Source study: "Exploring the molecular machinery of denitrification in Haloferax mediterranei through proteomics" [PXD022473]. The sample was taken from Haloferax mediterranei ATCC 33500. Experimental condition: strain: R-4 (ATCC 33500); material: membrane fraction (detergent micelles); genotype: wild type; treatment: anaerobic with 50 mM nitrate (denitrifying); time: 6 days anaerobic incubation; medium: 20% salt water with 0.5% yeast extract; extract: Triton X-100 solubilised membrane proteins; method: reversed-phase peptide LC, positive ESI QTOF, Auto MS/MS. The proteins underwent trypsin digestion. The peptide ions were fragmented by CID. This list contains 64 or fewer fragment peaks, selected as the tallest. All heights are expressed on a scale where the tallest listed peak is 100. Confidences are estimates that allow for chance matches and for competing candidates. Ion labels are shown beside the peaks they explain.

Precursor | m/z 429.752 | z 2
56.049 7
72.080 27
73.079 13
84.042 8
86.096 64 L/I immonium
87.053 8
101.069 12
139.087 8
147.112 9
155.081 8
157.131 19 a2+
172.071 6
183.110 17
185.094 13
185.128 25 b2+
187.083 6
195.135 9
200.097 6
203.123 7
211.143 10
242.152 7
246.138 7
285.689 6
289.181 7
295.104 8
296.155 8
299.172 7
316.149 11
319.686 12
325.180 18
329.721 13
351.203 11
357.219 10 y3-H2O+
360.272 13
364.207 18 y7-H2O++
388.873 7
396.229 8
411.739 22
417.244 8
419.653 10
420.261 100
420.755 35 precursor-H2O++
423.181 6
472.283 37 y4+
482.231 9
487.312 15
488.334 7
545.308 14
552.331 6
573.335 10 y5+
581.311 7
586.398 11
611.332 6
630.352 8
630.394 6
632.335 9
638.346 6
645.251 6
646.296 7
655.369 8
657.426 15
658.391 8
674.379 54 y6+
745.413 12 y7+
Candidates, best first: {"LATTPLSR": "very likely"}
Modifications: none
Monoisotopic mass: 857.4971 Da
Bond coverage: 4 of 7
Organism: Haloferax mediterranei
Observed mass: 857.489 Da
Order taken from the database: P5-R8